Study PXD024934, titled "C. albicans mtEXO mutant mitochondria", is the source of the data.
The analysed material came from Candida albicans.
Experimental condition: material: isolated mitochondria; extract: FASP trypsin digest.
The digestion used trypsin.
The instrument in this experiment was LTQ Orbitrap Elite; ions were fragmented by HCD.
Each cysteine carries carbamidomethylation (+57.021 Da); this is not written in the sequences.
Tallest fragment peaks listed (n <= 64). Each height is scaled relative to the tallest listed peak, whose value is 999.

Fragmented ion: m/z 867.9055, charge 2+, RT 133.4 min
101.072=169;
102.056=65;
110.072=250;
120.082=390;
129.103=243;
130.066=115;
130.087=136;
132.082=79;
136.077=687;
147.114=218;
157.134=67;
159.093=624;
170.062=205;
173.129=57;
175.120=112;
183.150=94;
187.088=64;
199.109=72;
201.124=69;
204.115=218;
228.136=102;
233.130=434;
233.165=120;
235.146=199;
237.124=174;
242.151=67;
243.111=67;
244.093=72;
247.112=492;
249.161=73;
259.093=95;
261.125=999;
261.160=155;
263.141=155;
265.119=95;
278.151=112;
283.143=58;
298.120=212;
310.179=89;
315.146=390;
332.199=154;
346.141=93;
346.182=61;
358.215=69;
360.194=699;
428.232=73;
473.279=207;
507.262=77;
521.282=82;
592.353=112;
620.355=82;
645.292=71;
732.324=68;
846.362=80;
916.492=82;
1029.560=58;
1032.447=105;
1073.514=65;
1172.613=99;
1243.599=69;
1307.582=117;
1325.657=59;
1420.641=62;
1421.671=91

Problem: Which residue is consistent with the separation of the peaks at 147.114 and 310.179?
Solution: The spacing of 163.065 matches tyrosine (Y), whose residue mass is 163.063.

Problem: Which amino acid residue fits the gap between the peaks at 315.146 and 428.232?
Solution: Taking the difference yields 113.086, in agreement with leucine or isoleucine (L/I), residue mass 113.084.

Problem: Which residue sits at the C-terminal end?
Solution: That is lysine (K).

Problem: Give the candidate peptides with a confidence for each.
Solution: {"WQIFQWNSGYDYK": 0.99}

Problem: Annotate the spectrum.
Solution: 147.114 = y1+ | 310.179 = y2+ | 645.292 = y5+ | 732.324 = y6+ | 846.362 = y7+ | 1032.447 = y8+ | 1307.582 = y10+ | 315.146 = b2+ | 428.232 = b3+ | 129.103 = y1-H2O+ | 130.087 = y1-NH3+ | 298.120 = b2-NH3+ | 101.072 = immonium Q | 120.082 = immonium F | 136.077 = immonium Y | 159.093 = immonium W

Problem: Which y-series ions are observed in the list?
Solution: y1, y2, y5, y6, y7, y8 and y10.

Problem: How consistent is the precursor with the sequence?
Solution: Theory gives m/z 867.8992; the error is then +7.3 ppm.

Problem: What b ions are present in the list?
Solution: b2 and b3.